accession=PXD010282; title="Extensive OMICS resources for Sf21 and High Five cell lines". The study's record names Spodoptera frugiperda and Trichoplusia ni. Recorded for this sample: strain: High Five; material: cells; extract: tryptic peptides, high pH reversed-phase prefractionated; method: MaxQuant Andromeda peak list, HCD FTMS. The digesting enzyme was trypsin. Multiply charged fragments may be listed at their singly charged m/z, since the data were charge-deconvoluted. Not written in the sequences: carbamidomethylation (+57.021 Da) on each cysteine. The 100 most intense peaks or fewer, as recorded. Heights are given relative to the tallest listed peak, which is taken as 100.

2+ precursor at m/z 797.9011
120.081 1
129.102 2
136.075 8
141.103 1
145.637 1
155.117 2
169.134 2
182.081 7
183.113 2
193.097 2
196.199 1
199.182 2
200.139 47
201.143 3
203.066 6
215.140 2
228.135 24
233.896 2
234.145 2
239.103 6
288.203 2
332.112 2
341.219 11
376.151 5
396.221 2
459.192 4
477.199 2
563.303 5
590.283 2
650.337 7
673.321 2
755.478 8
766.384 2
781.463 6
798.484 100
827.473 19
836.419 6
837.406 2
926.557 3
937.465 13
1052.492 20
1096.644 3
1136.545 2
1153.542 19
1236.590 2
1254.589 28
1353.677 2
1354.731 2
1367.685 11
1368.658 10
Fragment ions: 129.10 (y1-H2O) | 200.14 (a2) | 201.14 (a2 isotope) | 215.14 (int(LT)) | 228.14 (b2) | 234.15 (y2) | 341.22 (b3) | 563.30 (y5) | 650.34 (y6) | 836.42 (y7) | 937.47 (y8) | 1052.49 (y9) | 1153.54 (y10) | 1254.59 (y11)
Possible identities: {"NILTTN(deam)TWSSELSK": "99%"}
PTMs: deamidation on N6
Formula: C69H111N17O26
Monoisotopic mass: 1593.7886 Da
Bond coverage: 9 of 13
Precursor neutral mass: 1593.788 Da